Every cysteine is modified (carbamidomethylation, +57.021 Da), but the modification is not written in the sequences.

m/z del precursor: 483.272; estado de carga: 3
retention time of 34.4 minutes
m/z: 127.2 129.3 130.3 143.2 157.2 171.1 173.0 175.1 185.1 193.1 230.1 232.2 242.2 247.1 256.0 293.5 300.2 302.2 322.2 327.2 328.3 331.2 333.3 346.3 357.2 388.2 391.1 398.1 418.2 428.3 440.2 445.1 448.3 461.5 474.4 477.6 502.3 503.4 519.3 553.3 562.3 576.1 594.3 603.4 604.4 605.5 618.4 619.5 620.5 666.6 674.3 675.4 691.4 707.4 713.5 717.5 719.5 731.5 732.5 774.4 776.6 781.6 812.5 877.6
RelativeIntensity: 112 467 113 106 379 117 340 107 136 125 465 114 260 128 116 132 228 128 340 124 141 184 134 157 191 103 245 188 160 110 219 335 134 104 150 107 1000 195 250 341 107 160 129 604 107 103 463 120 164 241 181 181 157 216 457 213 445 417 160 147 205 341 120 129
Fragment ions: y(2) +GR = 232.2 | y(3) +V = 331.2 | y(5) +GN = 502.3 | y(6) +T = 603.4 | y(6)(2+) = 302.2 | y(7) +A = 674.3 | y(8) +G = 731.5 | b(4) = 448.3 | b(5) +A = 519.3 | b(6) +V = 618.4 | b(7) +V = 717.5 | b(8) +G = 774.4 | y(1)-H2O = 157.2 | y(4)-NH3 = 428.3 | a(2) = 193.1 | y(1) or b(3)(2+) = 175.1 | p-H2O(3+) = 477.6 | y(5) iso1 = 503.4 | y(6) iso1 = 604.4 | b(6) iso1 = 619.5 | y(8) iso1 = 732.5
Top candidate: GYKVAVVGATGNVGR
P(correct): 99%
Modifications: none | Formula: C63H106N20O19 | Theoretical neutral mass: 1446.7943 Da | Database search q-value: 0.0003 | Neutral mass: 1446.794 Da | Order not shown by the fragments: G1-V4, G11-N12, G14-R15

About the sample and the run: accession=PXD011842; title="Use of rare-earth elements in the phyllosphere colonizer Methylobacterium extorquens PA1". Sample species: Methylorubrum extorquens PA1. enzyme=trypsin. For these measurements the instrument was Orbitrap Fusion and fragmentation was done by HCD. Fragments were measured at unit resolution, so match them within 0.5 m/z.